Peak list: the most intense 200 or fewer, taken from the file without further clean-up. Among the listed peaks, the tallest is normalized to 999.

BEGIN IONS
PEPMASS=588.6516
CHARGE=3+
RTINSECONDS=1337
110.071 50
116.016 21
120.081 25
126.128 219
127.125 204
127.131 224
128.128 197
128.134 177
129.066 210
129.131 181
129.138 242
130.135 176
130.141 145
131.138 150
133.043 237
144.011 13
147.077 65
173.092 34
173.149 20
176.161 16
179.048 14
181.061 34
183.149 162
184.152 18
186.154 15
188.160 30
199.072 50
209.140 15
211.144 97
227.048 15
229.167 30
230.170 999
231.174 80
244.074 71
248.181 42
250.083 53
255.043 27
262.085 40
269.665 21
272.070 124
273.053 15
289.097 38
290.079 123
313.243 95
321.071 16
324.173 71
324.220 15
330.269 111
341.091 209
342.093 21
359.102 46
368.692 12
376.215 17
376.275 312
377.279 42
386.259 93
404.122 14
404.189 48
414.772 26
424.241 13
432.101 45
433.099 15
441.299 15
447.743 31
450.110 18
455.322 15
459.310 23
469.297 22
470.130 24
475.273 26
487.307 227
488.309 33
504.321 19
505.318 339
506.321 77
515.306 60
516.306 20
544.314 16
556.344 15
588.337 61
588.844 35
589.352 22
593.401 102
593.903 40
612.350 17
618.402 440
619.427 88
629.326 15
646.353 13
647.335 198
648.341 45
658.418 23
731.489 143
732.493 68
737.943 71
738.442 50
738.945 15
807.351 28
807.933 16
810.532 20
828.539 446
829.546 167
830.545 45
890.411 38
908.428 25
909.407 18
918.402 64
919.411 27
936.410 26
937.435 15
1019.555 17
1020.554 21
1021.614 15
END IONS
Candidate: EC(+57.02)C(+57.02)EK(+229.16)PLLEK(+229.16), probability 99%
Elemental formula: C70[13C]8H132N16[15N]2O23S2
Explained intensity: 74%
Bonds covered: 8 of 9
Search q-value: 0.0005
Organism: Homo sapiens
Stretches of unproven order: E1-C2
What each peak is:
mz,ion
126.128,reporter ion
127.125,reporter ion
127.131,reporter ion
128.128,reporter ion
128.134,reporter ion
129.131,reporter ion
129.138,reporter ion
130.135,reporter ion
130.141,reporter ion
131.138,reporter ion
133.043,Imm-C(cam)
183.149,int(PL-CO)
184.152,int(PL-CO)+i
211.144,int(PL)
230.170,intact tag
231.174,intact tag+i
262.085,a2
272.070,b2-H2O
290.079,b2
321.071,int(C(+57.02)C(+57.02))
376.275,y1
377.279,y1+i
414.772,y5²⁺
432.101,b3-H2O
450.110,b3
487.307,y2-H2O
488.309,y2-H2O+i
505.318,y2
506.321,y2+i
593.401,y6²⁺
593.903,y6²⁺+i
618.402,y3
629.326,int(C(+57.02)EK(+229.16)-H2O)
647.335,int(C(+57.02)EK(+229.16))
648.341,int(C(+57.02)EK(+229.16))+i
731.489,y4
732.493,y4+i
737.943,y8²⁺
738.442,y8²⁺+i
738.945,y8²⁺+2i
810.532,y5-H2O
828.539,y5
829.546,y5+i
830.545,y5+2i
918.402,b5-H2O
919.411,b5-H2O+i
936.410,b5

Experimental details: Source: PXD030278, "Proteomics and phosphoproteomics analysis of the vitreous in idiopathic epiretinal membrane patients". Material from Homo sapiens was analysed. Recorded for this sample: material: vitreous humor. The peptides result from digestion with trypsin. Setup: Orbitrap Exploris 480, HCD.